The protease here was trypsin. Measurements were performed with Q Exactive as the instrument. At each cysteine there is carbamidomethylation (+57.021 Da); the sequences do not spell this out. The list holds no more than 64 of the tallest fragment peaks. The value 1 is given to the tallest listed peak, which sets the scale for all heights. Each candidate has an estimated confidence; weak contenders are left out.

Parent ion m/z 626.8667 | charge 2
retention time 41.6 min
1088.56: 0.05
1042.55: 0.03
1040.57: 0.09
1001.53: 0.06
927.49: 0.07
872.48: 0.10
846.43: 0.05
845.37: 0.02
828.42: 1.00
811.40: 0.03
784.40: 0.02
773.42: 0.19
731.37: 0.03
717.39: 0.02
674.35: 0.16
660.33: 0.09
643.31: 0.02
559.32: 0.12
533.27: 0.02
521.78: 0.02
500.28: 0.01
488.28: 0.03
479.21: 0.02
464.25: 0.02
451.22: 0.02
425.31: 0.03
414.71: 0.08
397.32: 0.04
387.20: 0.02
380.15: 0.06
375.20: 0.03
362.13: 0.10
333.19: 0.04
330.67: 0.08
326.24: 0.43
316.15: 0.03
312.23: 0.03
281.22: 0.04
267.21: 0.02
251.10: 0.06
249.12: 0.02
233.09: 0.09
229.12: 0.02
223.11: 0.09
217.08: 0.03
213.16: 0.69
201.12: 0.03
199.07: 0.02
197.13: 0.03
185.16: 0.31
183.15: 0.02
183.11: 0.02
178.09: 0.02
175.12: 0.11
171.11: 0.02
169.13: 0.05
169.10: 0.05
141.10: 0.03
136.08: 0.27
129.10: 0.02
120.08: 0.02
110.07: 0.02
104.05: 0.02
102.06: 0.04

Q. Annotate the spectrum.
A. y1 +R = 175.12, y3 +TG = 333.19, y6 +PTE = 660.33, y6^2 = 330.67, y7 +A = 731.37, y8 +P = 828.42, y8^2 = 414.71, y9 +V = 927.49, y9^2 = 464.25, y10 +L = 1040.57, b2 +IV = 213.16, b3 +L = 326.24, b4 +V = 425.31, y6-NH3 = 643.31, y8-NH3 = 811.40, a2 = 185.16, a4 = 397.32, internal-PA-CO = 141.10, internal-PA = 169.10, internal-VP-CO = 169.13, internal-VP = 197.13, internal-VLV = 312.23, Imm-E = 102.06

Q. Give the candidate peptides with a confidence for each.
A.
1. IVLVPAPTETGR	99%
Probably co-isolated: YSEVVDALAER/2 at m/z 626.31, with b2 = 251.10, y3 = 375.20, b3 = 380.15, b4 = 479.21, y4 = 488.28, y5 = 559.32, y6 = 674.35, y7 = 773.42, y8 = 872.48, y9 = 1001.53, y10 = 1088.56